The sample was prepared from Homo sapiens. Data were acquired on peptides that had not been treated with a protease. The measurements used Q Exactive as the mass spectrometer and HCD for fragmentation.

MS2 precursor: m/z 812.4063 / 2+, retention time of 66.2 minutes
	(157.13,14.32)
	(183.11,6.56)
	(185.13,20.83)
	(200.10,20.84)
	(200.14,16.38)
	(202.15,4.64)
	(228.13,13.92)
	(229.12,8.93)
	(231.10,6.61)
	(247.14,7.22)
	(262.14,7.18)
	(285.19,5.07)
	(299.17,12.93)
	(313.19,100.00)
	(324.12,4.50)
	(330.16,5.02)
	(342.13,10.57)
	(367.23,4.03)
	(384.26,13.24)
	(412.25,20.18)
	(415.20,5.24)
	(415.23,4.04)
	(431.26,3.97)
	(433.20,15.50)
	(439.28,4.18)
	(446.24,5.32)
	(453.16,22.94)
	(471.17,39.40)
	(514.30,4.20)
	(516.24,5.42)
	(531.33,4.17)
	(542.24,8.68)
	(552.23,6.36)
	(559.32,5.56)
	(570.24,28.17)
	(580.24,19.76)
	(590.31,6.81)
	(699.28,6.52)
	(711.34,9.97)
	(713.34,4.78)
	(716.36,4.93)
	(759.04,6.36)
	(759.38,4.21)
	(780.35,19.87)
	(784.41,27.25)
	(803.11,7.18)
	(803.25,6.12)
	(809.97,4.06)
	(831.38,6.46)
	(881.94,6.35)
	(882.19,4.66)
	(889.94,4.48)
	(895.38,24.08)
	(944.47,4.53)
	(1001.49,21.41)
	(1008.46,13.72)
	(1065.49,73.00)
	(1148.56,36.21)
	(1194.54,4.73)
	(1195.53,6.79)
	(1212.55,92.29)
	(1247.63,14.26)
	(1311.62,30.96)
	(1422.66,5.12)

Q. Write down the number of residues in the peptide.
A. It contains 15 residues.

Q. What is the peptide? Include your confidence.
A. IAQVFGLDSIM[+15.9949]GNKD [0.99]

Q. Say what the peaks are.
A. 262.14: y2, 433.20: y4, 580.24: y5, 780.35: y7, 895.38: y8, 1008.46: y9, 1065.49: y10, 1212.55: y11, 1311.62: y12, 185.13: b2, 313.19: b3, 412.25: b4, 559.32: b5, 415.20: y4-18, 516.24: y5-64, 716.36: y7-64, 831.38: y8-64, 944.47: y9-64, 1001.49: y10-64, 1148.56: y11-64, 1194.54: y11-18, 1195.53: y11-17, 1247.63: y12-64, 1422.66: y13-17, 711.34: y13-18(2+), 157.13: a2, 285.19: a3, 384.26: a4, 531.33: a5, 200.10: int AQ, 200.14: int QV-28, 228.13: int QV, 229.12: int LD, 247.14: int VF, 299.17: int AQV, 446.24: int AQVF

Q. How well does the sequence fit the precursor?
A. Computed m/z 812.4060, giving +0.4 ppm error.

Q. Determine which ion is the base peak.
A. It is b3 at m/z 313.19: the first 3 residues (IAQ), charge 1+.

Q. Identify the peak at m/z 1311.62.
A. Peak m/z 1311.62 -> y12: the last 12 residues (VFGLDSIMGNKD), charge 1+.